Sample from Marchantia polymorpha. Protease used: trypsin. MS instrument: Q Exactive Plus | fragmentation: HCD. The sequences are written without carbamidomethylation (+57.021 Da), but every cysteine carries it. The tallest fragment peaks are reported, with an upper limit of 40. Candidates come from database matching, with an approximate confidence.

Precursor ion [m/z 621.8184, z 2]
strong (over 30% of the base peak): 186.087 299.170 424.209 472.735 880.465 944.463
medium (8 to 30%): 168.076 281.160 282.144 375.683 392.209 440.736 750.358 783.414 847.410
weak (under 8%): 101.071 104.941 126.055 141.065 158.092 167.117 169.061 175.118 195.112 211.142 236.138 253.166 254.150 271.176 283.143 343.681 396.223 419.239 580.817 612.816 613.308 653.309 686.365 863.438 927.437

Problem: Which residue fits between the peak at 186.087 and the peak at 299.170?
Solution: Peak-to-peak difference 113.083; matches leucine or isoleucine (L/I), residue mass 113.084.

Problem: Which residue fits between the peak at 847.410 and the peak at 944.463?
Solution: Observed 97.053, residue mass 97.053, matched to proline (P).

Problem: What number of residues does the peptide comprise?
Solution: 11 residues.

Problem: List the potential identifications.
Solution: QGIPPPSM[Oxidation]PFR
P(correct): 99%
Also possible: nothing close

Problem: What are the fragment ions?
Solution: 101.071 (a1+), 158.092 (a2+), 167.117 (PP-CO internal), 168.076 (b2-H2O+), 169.061 (b2-NH3+), 175.118 (y1+), 186.087 (b2+), 195.112 (PP internal), 211.142 (IP internal), 271.176 (a3+), 281.160 (b3-H2O+), 282.144 (b3-NH3+), 299.170 (b3+), 343.681 (y6-CH4SO++), 375.683 (y6++), 392.209 (y7-CH4SO++), 396.223 (b4+), 419.239 (y3+), 424.209 (y7++), 440.736 (y8-CH4SO++), 472.735 (y8++), 612.816 (precursor-H2O++), 613.308 (precursor-NH3++), 653.309 (y5+), 686.365 (y6-CH4SO+), 750.358 (y6+), 783.414 (y7-CH4SO+), 847.410 (y7+), 880.465 (y8-CH4SO+), 927.437 (y8-NH3+), 944.463 (y8+)

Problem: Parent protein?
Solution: Ricin B lectin domain-containing protein (AXG93_4079s1000, A0A176VUP4), residues 237 to 247.

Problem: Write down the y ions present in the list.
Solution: y1, y3, y5, y6, y7 and y8.

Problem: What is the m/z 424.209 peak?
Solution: The ion at m/z 424.209 is y7++, corresponding to the last 7 residues (PPSMPFR), charge 2+.

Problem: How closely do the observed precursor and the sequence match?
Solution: Against the calculated m/z of 621.8186, the error is -0.3 ppm.